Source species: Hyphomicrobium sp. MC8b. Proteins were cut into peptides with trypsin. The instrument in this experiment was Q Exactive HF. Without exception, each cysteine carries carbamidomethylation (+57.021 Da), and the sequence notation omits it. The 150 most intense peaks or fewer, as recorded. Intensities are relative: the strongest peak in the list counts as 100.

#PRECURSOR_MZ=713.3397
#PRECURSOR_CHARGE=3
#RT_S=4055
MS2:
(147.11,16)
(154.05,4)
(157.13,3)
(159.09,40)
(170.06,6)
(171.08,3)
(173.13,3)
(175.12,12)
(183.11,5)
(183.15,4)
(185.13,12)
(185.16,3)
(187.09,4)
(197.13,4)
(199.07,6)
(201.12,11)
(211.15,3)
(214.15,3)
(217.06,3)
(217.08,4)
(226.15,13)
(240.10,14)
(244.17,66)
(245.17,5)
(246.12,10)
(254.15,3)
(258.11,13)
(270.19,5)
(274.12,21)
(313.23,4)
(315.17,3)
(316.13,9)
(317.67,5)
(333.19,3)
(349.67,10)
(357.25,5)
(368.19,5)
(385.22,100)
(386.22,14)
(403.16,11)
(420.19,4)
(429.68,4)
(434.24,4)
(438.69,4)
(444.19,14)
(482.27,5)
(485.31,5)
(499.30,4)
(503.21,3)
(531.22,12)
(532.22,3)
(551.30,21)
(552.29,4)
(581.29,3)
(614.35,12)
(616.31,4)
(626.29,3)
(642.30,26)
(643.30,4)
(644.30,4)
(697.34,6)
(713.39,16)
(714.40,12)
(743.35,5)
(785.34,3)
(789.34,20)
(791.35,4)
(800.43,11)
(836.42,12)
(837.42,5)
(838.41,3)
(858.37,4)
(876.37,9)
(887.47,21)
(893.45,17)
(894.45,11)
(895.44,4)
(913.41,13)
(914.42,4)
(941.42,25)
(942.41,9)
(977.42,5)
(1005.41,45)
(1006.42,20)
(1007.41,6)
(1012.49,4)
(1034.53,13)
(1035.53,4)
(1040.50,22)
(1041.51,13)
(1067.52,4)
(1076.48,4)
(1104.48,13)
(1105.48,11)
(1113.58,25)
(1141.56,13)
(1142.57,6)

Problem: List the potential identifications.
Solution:
1. RIDPCM(ox)SEVFSWEQIPK	confident, 99%

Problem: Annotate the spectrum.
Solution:
mz,ion
147.11,y1
244.17,y2
357.25,y3
485.31,y4
614.35,y5
800.43,y6
887.47,y7
1034.53,y8
270.19,b2
385.22,b3
482.27,b4
642.30,b5
789.34,b6
876.37,b7
438.69,b7++
1005.41,b8
503.21,b8++
1104.48,b9
626.29,b10++
226.15,y2-H2O
368.19,b3-NH3
858.37,b7-H2O
429.68,b7-H2O++
941.42,b8-CH4SO
1076.48,a9
183.15,internal IP-CO
199.07,internal SE-H2O
211.15,internal IP
217.08,internal SE
240.10,internal EQ-H2O
246.12,internal SW-CO
258.11,internal EQ
274.12,internal SW
316.13,internal WE
403.16,internal SWE
444.19,internal WEQ
531.22,internal SWEQ
159.09,immonium W
245.17,y2 isotope
386.22,b3 isotope
643.30,b5 isotope
1006.42,b8 isotope
1035.53,y8 isotope
1105.48,b9 isotope

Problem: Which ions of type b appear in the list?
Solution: b2, b3, b4, b5, b6, b7, b8, b9 and b10.

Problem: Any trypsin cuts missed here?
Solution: 1 skipped, after R1.

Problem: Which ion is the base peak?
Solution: The peak at m/z 385.22 comes from b3, that is, the first 3 residues (RID), charge 1+.

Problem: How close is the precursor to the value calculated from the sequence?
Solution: The theoretical m/z is 713.3397, which gives an error of 0.0 ppm.